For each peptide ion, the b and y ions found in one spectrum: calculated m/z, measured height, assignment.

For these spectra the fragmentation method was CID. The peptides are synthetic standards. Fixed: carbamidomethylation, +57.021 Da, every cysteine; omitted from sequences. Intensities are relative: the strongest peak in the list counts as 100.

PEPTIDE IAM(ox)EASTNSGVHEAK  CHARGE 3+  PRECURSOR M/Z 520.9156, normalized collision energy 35
147.113 (1) <y(1)>
174.100 (1) <y(3)²⁺>
185.128 (10) <b(2)>
218.150 (6) <y(2)>
242.629 (1) <y(4)²⁺>
292.164 (1) <y(5)²⁺>
320.674 (1) <y(6)²⁺>
332.164 (6) <b(3)>
347.193 (1) <y(3)>
364.190 (4) <y(7)²⁺>
421.212 (5) <y(8)²⁺>
461.206 (9) <b(4)>
471.736 (7) <y(9)²⁺>
484.251 (11) <y(4)>
515.252 (41) <y(10)²⁺>
532.244 (6) <b(5)>
550.770 (24) <y(11)²⁺>
583.320 (2) <y(5)>
607.777 (3) <b(12)²⁺>
615.291 (31) <y(12)²⁺>
619.276 (2) <b(6)>
640.341 (7) <y(6)>
672.298 (11) <b(13)²⁺>
688.809 (100) <y(13)²⁺>
707.817 (2) <b(14)²⁺>
720.323 (1) <b(7)>
724.328 (84) <y(14)²⁺>
727.373 (5) <y(7)>
834.366 (1) <b(8)>
841.416 (3) <y(8)>
921.398 (1) <b(9)>
942.464 (1) <y(9)>
978.420 (1) <b(10)>
1029.496 (2) <y(10)>
1077.488 (1) <b(11)>
1100.533 (1) <y(11)>
1229.576 (1) <y(12)>

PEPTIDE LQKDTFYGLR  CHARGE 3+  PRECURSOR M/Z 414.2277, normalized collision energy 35
173.116 (1) <y(3)²⁺>
175.119 (3) <y(1)>
242.150 (12) <b(2)>
243.140 (2) <b(4)²⁺>
254.648 (32) <y(4)²⁺>
288.203 (7) <y(2)>
293.663 (3) <b(5)²⁺>
328.182 (7) <y(5)²⁺>
345.224 (90) <y(3)>
367.198 (40) <b(6)²⁺>
370.245 (2) <b(3)>
378.706 (3) <y(6)²⁺>
448.729 (16) <b(7)²⁺>
477.240 (1) <b(8)²⁺>
485.272 (3) <b(4)>
500.267 (53) <y(8)²⁺>
508.288 (100) <y(4)>
533.782 (1) <b(9)²⁺>
564.296 (29) <y(9)²⁺>
586.320 (6) <b(5)>
655.356 (5) <y(5)>
733.388 (15) <b(6)>
756.404 (1) <y(6)>
871.431 (1) <y(7)>
896.451 (1) <b(7)>
953.473 (1) <b(8)>

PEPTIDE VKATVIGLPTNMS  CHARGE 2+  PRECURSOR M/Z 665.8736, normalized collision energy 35
228.171 (2) <b(2)>
237.090 (1) <y(2)>
299.208 (1) <b(3)>
335.218 (1) <b(7)²⁺>
351.133 (1) <y(3)>
400.255 (4) <b(4)>
440.287 (1) <b(9)²⁺>
452.181 (1) <y(4)>
490.811 (1) <b(10)²⁺>
499.324 (17) <b(5)>
547.832 (9) <b(11)²⁺>
549.234 (100) <y(5)>
612.408 (38) <b(6)>
613.352 (26) <b(12)²⁺>
616.339 (2) <y(12)²⁺>
669.429 (1) <b(7)>
719.339 (25) <y(7)>
782.513 (86) <b(8)>
832.423 (25) <y(8)>
879.566 (1) <b(9)>
931.492 (4) <y(9)>
980.614 (4) <b(10)>
1032.539 (1) <y(10)>
1094.657 (5) <b(11)>
1103.577 (4) <y(11)>
1225.697 (1) <b(12)>
1231.672 (1) <y(12)>

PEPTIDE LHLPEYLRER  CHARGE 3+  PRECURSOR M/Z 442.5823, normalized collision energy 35
175.119 (2) <y(1)>
182.621 (1) <b(3)²⁺>
230.635 (1) <y(3)²⁺>
231.147 (1) <b(4)²⁺>
251.150 (45) <b(2)>
287.177 (1) <y(4)²⁺>
304.162 (1) <y(2)>
364.234 (22) <b(3)>
368.709 (13) <y(5)²⁺>
377.200 (1) <b(6)²⁺>
433.230 (4) <y(6)²⁺>
433.742 (4) <b(7)²⁺>
481.756 (44) <y(7)²⁺>
511.793 (1) <b(8)²⁺>
538.298 (100) <y(8)²⁺>
573.347 (1) <y(4)>
576.314 (3) <b(9)²⁺>
590.330 (3) <b(5)>
606.828 (5) <y(9)²⁺>
736.410 (1) <y(5)>
753.393 (1) <b(6)>
865.453 (1) <y(6)>
962.505 (1) <y(7)>
1022.578 (1) <b(8)>

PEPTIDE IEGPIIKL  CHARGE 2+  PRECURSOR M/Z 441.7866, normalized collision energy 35
132.102 (1) <y(1)>
243.134 (43) <b(2)>
260.197 (11) <y(2)>
292.213 (1) <y(5)²⁺>
300.155 (4) <b(3)>
320.723 (2) <y(6)²⁺>
373.281 (3) <y(3)>
376.239 (2) <b(7)²⁺>
385.245 (1) <y(7)²⁺>
397.208 (1) <b(4)>
486.365 (1) <y(4)>
510.292 (4) <b(5)>
583.418 (6) <y(5)>
623.376 (14) <b(6)>
640.439 (100) <y(6)>
751.471 (7) <b(7)>
769.482 (11) <y(7)>

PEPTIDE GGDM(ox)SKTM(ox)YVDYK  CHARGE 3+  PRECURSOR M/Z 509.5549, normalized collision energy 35
147.113 (1) <y(1)>
213.105 (1) <y(3)²⁺>
230.077 (5) <b(3)>
296.623 (1) <b(6)²⁺>
310.176 (91) <y(2)>
344.171 (1) <y(5)²⁺>
347.147 (1) <b(7)²⁺>
377.113 (6) <b(4)>
417.689 (2) <y(6)²⁺>
420.665 (4) <b(8)²⁺>
425.203 (6) <y(3)>
464.145 (3) <b(5)>
468.213 (5) <y(7)²⁺>
502.197 (5) <b(9)²⁺>
524.271 (5) <y(4)>
532.260 (6) <y(8)²⁺>
551.731 (7) <b(10)²⁺>
575.776 (29) <y(9)²⁺>
592.240 (4) <b(6)>
609.244 (100) <b(11)²⁺>
649.294 (23) <y(10)²⁺>
687.335 (11) <y(5)>
690.776 (1) <b(12)²⁺>
693.287 (2) <b(7)>
706.807 (13) <y(11)²⁺>
735.318 (4) <y(12)²⁺>
834.370 (1) <y(6)>
840.323 (5) <b(8)>
935.418 (1) <y(7)>
1003.386 (1) <b(9)>
1102.454 (1) <b(10)>
1150.545 (1) <y(9)>
1217.481 (1) <b(11)>

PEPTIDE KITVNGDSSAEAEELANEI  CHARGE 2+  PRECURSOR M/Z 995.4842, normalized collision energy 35
343.234 (1) <b(3)>
375.187 (4) <y(3)>
442.302 (5) <b(4)>
446.225 (5) <y(4)>
451.733 (1) <b(9)²⁺>
487.251 (1) <b(10)²⁺>
556.345 (3) <b(5)>
559.309 (5) <y(5)>
587.291 (1) <b(12)²⁺>
613.367 (1) <b(6)>
651.812 (1) <b(13)²⁺>
688.351 (6) <y(6)>
716.334 (3) <b(14)²⁺>
728.394 (8) <b(7)>
772.876 (3) <b(15)²⁺>
808.394 (3) <b(16)²⁺>
815.426 (6) <b(8)>
817.394 (6) <y(7)>
865.416 (15) <b(17)²⁺>
888.431 (8) <y(8)>
902.458 (6) <b(9)>
929.937 (100) <b(18)²⁺>
973.495 (14) <b(10)>
1017.474 (3) <y(9)>
1088.511 (3) <y(10)>
1102.537 (20) <b(11)>
1173.575 (15) <b(12)>
1175.543 (6) <y(11)>
1262.575 (3) <y(12)>
1302.617 (18) <b(13)>
1377.602 (1) <y(13)>
1431.660 (14) <b(14)>
1434.623 (4) <y(14)>
1544.744 (20) <b(15)>
1548.666 (4) <y(15)>
1615.781 (17) <b(16)>
1647.734 (1) <y(16)>
1729.824 (2) <b(17)>
1748.782 (2) <y(17)>
1861.866 (1) <y(18)>

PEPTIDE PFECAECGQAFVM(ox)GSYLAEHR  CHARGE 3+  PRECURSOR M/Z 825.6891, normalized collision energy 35
245.128 (3) <b(2)>
312.178 (18) <y(2)>
313.174 (6) <y(5)²⁺>
374.171 (15) <b(3)>
438.222 (7) <y(7)²⁺>
441.220 (11) <y(3)>
466.733 (13) <y(8)²⁺>
512.258 (23) <y(4)>
534.202 (15) <b(4)>
540.251 (20) <y(9)²⁺>
589.785 (23) <y(10)²⁺>
605.239 (11) <b(5)>
625.342 (33) <y(5)>
663.319 (20) <y(11)²⁺>
698.838 (14) <y(12)²⁺>
734.281 (33) <b(6)>
762.867 (22) <y(13)²⁺>
788.405 (40) <y(6)>
791.378 (32) <y(14)²⁺>
871.393 (35) <y(15)²⁺>
875.437 (16) <y(7)>
894.312 (14) <b(7)>
932.458 (38) <y(8)>
935.914 (23) <y(16)²⁺>
971.433 (36) <y(17)²⁺>
1051.448 (45) <y(18)²⁺>
1079.392 (63) <b(9)>
1079.494 (63) <y(9)>
1115.969 (100) <y(19)²⁺>
1150.429 (44) <b(10)>
1178.562 (19) <y(10)>
1189.504 (25) <y(20)²⁺>
1297.498 (18) <b(11)>
1325.631 (8) <y(11)>
1396.566 (17) <b(12)>
1396.668 (17) <y(12)>
1524.726 (1) <y(13)>
1543.601 (2) <b(13)>
1581.748 (1) <y(14)>
1687.655 (1) <b(15)>
1741.778 (1) <y(15)>
1850.718 (1) <b(16)>

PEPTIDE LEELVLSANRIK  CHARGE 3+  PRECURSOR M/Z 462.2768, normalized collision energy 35
147.113 (1) <y(1)>
243.134 (26) <b(2)>
260.197 (1) <y(2)>
344.709 (1) <y(6)²⁺>
372.177 (3) <b(3)>
401.251 (3) <y(7)²⁺>
416.298 (1) <y(3)>
450.785 (7) <y(8)²⁺>
485.261 (1) <b(4)>
507.327 (15) <y(9)²⁺>
530.341 (1) <y(4)>
563.317 (6) <b(10)²⁺>
571.848 (100) <y(10)²⁺>
584.329 (2) <b(5)>
601.378 (1) <y(5)>
619.859 (1) <b(11)²⁺>
636.370 (48) <y(11)²⁺>
688.410 (1) <y(6)>
697.413 (1) <b(6)>
784.445 (1) <b(7)>
801.494 (1) <y(7)>
900.562 (1) <y(8)>
1125.626 (1) <b(10)>
1142.689 (1) <y(10)>

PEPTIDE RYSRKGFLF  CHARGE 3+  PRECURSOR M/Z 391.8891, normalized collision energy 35
166.086 (16) <y(1)>
204.106 (1) <b(3)²⁺>
279.170 (1) <y(2)>
282.156 (1) <b(4)²⁺>
306.181 (1) <y(5)²⁺>
320.172 (1) <b(2)>
346.204 (1) <b(5)²⁺>
374.714 (1) <b(6)²⁺>
407.204 (1) <b(3)>
426.239 (1) <y(3)>
427.748 (1) <y(7)²⁺>
448.248 (6) <b(7)²⁺>
483.260 (1) <y(4)>
504.791 (100) <b(8)²⁺>
509.279 (1) <y(8)²⁺>
563.305 (1) <b(4)>
611.355 (1) <y(5)>
691.400 (1) <b(5)>
748.421 (1) <b(6)>
767.456 (1) <y(6)>
854.488 (1) <y(7)>
895.490 (1) <b(7)>
1017.552 (1) <y(8)>

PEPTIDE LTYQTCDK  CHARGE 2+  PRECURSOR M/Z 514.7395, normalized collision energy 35
147.113 (1) <y(1)>
215.139 (22) <b(2)>
262.113 (2) <y(4)²⁺>
262.140 (2) <y(2)>
326.142 (1) <y(5)²⁺>
378.202 (1) <b(3)>
407.674 (31) <y(6)²⁺>
422.170 (7) <y(3)>
458.197 (5) <y(7)²⁺>
523.218 (20) <y(4)>
607.309 (3) <b(5)>
651.277 (20) <y(5)>
767.339 (1) <b(6)>
814.340 (100) <y(6)>
882.366 (4) <b(7)>
915.388 (11) <y(7)>

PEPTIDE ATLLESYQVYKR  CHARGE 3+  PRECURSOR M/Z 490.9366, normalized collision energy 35
152.111 (1) <y(2)²⁺>
173.092 (10) <b(2)>
175.119 (1) <y(1)>
233.642 (1) <y(3)²⁺>
283.176 (1) <y(4)²⁺>
286.176 (4) <b(3)>
303.214 (1) <y(2)>
347.206 (1) <y(5)²⁺>
399.260 (7) <b(4)>
428.737 (2) <y(6)²⁺>
466.277 (1) <y(3)>
472.253 (9) <y(7)²⁺>
528.303 (3) <b(5)>
536.775 (62) <y(8)²⁺>
565.346 (1) <y(4)>
593.317 (50) <y(9)²⁺>
615.335 (1) <b(6)>
649.859 (100) <y(10)²⁺>
693.404 (1) <y(5)>
700.383 (9) <y(11)²⁺>
778.398 (1) <b(7)>
906.457 (1) <b(8)>
943.500 (1) <y(7)>
1005.525 (1) <b(9)>
1072.542 (1) <y(8)>